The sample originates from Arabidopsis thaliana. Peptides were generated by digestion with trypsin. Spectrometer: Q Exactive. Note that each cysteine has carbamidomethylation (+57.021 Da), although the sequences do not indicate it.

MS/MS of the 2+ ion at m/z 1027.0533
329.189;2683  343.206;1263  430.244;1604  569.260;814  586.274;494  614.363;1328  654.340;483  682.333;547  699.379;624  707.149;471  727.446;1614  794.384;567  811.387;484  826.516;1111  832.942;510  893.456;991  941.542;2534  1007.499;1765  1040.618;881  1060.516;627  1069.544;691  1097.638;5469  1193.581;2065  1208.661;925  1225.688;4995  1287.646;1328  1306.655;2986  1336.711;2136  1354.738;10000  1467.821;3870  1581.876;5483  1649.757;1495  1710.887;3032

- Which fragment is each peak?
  {"y3": 329.189, "y4": 430.244, "b5-NH3": 569.260, "b5": 586.274, "y6": 614.363, "b6-NH3": 682.333, "b6": 699.379, "y7": 727.446, "b7-NH3": 811.387, "y8": 826.516, "y9": 941.542, "y10": 1040.618, "y11": 1097.638, "y12-NH3": 1208.661, "y12": 1225.688, "y13-H2O": 1336.711, "y13": 1354.738, "y14": 1467.821, "y15": 1581.876, "y16": 1710.887}

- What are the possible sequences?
  TQLENLEQGVDVLIATPGR
Estimated confidence: confident